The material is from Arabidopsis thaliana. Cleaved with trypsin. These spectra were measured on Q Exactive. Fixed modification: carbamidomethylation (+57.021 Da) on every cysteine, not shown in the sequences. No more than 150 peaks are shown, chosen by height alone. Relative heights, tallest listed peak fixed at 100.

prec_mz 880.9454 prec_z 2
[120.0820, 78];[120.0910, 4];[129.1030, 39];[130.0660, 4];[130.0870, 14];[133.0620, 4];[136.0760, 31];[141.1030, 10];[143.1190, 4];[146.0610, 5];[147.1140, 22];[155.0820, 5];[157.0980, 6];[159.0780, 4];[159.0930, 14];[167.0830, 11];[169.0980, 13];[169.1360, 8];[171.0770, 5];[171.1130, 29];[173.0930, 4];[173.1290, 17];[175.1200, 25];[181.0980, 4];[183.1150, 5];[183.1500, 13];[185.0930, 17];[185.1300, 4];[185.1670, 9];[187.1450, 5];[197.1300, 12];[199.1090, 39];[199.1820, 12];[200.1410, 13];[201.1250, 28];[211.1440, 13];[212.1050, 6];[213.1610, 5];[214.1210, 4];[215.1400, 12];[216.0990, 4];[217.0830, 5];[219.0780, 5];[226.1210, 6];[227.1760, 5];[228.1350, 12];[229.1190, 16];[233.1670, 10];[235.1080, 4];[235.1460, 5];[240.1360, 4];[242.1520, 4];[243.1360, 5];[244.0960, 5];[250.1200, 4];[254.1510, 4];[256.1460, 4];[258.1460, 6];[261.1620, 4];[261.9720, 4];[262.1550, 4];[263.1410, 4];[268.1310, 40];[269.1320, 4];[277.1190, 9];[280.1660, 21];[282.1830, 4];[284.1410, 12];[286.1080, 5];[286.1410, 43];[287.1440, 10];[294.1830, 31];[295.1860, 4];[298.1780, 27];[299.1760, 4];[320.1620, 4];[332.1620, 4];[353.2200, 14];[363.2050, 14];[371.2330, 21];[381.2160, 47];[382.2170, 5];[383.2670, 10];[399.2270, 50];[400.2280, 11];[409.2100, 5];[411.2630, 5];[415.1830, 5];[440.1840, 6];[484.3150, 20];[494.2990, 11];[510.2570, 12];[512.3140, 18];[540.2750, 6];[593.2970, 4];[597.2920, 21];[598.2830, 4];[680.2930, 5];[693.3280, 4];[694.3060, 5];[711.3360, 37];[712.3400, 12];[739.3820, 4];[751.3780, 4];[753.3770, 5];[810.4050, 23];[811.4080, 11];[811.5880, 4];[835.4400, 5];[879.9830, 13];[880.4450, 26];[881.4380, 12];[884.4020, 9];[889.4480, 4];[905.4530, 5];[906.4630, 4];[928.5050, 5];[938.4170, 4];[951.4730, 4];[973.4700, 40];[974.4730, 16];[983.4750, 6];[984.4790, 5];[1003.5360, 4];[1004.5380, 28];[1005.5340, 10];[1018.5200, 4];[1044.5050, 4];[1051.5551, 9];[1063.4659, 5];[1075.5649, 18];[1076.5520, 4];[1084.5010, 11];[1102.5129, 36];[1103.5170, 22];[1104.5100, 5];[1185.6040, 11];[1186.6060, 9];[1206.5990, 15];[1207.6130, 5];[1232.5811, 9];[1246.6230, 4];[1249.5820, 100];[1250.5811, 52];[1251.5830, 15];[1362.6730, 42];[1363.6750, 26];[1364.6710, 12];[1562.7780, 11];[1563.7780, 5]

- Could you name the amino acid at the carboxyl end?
  Lysine [K].

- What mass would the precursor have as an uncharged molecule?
  M = (m/z − 1.00728) × 2 = 1759.876 Da.

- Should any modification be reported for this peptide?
  None to report.

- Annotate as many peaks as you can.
  Imm-F 120.08, y1-H2O 129.10, y1-NH3 130.09, Imm-Y 136.08, y1 147.11, internal PS-CO 157.10, internal PS-H2O 167.08, a2 171.11, internal SL-CO 173.13, b2-H2O 181.10, internal SL-H2O 183.12, internal PS 185.09, b2 199.11, internal LI-CO 199.18, internal SL 201.13, internal VN 214.12, internal TD 217.08, internal LI 227.18, internal IF-CO 233.17, internal YV-CO 235.15, a3 258.15, internal IF 261.16, internal YV 263.14, b3-H2O 268.13, b3-H2O iso1 269.13, internal FE 277.12, internal PSL-H2O 280.17, b3 286.14, b3 iso1 287.14, y2 294.18, y2 iso1 295.19, internal PSL 298.18, a4 371.23, b4-H2O 381.22, b4-H2O iso1 382.22, b4 399.23, b4 iso1 400.23, y3 409.21, internal PSLI 411.26, internal FEY 440.18, a5 484.32, b5-H2O 494.30, y4 510.26, b5 512.31, y5 597.29, y6-H2O 693.33, y6-NH3 694.31, y6 711.34, y6 iso1 712.34, y7 810.41, y7 iso1 811.41, y8 973.47, y8 iso1 974.47, y9-H2O 1084.50, y9 1102.51, y9 iso1 1103.52, y10 1249.58, y10 iso1 1250.58, y10 iso2 1251.58, y11 1362.67, y11 iso1 1363.68, y11 iso2 1364.67, y13 1562.78, y13 iso1 1563.78

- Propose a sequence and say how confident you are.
  TPSLIFEYVNSTDFK
Match confidence: 99%

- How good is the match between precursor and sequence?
  m/z calculated: 880.9407. Resulting error: +5.3 ppm.

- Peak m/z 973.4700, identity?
  m/z 973.4700: y8, the last 8 residues (YVNSTDFK), charge 1+.

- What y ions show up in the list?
  y1, y2, y3, y4, y5, y6, y7, y8, y9, y10, y11 and y13.